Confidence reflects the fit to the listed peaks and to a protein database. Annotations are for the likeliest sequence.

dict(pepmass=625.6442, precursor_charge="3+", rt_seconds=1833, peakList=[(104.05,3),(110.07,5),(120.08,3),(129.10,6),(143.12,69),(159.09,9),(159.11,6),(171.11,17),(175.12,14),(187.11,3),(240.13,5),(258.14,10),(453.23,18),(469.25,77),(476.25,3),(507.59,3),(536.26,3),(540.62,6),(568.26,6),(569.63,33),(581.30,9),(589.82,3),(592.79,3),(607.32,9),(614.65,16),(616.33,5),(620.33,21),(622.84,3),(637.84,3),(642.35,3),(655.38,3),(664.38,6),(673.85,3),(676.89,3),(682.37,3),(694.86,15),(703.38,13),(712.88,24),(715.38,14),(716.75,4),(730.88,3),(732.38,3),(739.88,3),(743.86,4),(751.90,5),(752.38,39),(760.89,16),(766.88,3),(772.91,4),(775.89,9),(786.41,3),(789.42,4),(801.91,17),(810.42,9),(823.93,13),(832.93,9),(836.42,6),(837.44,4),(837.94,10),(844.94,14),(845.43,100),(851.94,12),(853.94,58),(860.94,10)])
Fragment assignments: 104.05 is immonium M, 110.07 is immonium H, 129.10 is y1-H2O, 159.09 is immonium W, 715.38 is y12++, 772.91 is y13++
Peptide: SGWDPYRGMDTLHLVK
Est. probability: 0.60
Competing matches: another sequence or form 0.40

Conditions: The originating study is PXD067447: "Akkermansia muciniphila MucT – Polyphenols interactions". The analysed material came from Akkermansia muciniphila ATCC BAA-835. Protein digestion was performed with trypsin. For these measurements the instrument was Orbitrap Exploris 480 and fragmentation was done by HCD.